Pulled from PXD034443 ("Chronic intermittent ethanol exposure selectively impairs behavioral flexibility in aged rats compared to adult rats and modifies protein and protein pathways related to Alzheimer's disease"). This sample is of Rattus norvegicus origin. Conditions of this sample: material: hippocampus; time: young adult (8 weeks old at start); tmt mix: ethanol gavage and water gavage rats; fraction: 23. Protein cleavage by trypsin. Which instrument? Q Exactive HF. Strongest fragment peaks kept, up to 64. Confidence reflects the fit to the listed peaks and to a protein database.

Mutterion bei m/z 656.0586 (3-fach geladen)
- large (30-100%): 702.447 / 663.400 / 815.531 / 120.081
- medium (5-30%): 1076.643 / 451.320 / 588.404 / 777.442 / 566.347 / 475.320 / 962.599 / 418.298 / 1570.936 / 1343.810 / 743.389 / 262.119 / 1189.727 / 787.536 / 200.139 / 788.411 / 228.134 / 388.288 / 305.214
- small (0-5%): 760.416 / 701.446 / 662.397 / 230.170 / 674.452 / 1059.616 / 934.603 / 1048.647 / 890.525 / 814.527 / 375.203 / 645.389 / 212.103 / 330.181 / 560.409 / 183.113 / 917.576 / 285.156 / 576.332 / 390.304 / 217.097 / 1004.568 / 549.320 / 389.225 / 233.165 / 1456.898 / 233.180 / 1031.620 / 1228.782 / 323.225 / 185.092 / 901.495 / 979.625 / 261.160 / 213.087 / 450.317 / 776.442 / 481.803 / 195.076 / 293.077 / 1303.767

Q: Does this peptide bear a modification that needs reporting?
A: Yes, a TMTpro tag on the N-terminus and a TMTpro tag on K12.

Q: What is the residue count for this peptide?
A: 12 residues in total.

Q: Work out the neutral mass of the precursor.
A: The value is 1965.154 Da, the product of (m/z − 1.00728) and 3.

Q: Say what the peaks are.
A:
  451.320 y1
  566.347 y2
  663.400 y3
  777.442 y4
  389.225 y4(2+)
  890.525 y5
  1004.568 y6
  418.298 b1
  475.320 b2
  588.404 b3
  702.447 b4
  815.531 b5
  962.599 b6
  1076.643 b7
  1189.727 b8
  1303.767 b9
  549.320 y2-17
  645.389 y3-18
  760.416 y4-17
  1059.616 b7-17
  390.304 a1
  560.409 a3
  674.452 a4
  787.536 a5
  934.603 a6
  1048.647 a7
  185.092 int(PD-28)
  200.139 int(LN-28)
  212.103 int(NP)
  213.087 int(PD)
  228.134 int(LN)
  233.165 int(LF-28)
  261.160 int(LF)
  262.119 int(FN)
  285.156 int(GLN)
  375.203 int(NLF)
  120.081 immonium F
  305.214 cleaved tag

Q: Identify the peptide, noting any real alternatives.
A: [+304.2071]-IGLNLFNINPDK[+304.2071] - 99%

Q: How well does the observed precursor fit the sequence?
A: The theoretical value, m/z 656.0588, yields a relative error of -0.2 ppm.

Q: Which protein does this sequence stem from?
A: IQ motif and SEC7 domain-containing protein 3 (Iqsec3, Q76M68), residues 659 to 670.

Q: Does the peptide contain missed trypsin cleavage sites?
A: None present.